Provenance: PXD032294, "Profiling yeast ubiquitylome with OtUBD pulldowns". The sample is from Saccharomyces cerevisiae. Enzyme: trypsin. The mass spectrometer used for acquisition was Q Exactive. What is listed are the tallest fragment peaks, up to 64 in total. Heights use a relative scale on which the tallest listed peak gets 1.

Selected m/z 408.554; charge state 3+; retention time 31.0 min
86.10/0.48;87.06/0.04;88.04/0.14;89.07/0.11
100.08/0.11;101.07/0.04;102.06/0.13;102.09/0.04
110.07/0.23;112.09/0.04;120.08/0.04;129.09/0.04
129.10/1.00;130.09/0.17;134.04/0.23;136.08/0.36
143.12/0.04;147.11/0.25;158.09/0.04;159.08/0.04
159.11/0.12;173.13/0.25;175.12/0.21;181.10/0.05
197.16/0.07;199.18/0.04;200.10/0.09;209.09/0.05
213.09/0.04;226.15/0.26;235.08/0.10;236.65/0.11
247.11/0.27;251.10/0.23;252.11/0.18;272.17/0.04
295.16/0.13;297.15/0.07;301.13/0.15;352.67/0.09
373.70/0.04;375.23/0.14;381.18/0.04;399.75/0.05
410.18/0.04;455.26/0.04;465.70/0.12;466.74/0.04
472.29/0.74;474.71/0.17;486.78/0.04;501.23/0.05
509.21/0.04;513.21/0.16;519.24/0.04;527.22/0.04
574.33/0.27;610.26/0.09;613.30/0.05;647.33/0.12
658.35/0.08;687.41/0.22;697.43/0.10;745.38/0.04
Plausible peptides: {"NHSSTPKPSLR": "99%"}
Modifications: none; Molecular formula: C51H86N18O17; Calculated monoisotopic mass: 1222.6418 Da; Protein: E3 ubiquitin-protein ligase linker protein MMS1 (MMS1, Q06211); Taxon: Saccharomyces cerevisiae
Annotation: 86.10 = immonium L/I | 87.06 = a1 | 110.07 = immonium H | 112.09 = immonium R-17 | 158.09 = y1-17 | 175.12 = y1 | 235.08 = b2-17 | 236.65 = y4^2 | 252.11 = b2 | 375.23 = y3 | 399.75 = y7^2 | 455.26 = y4-17 | 472.29 = y4 | 486.78 = y9^2 | 509.21 = b5-18 | 527.22 = b5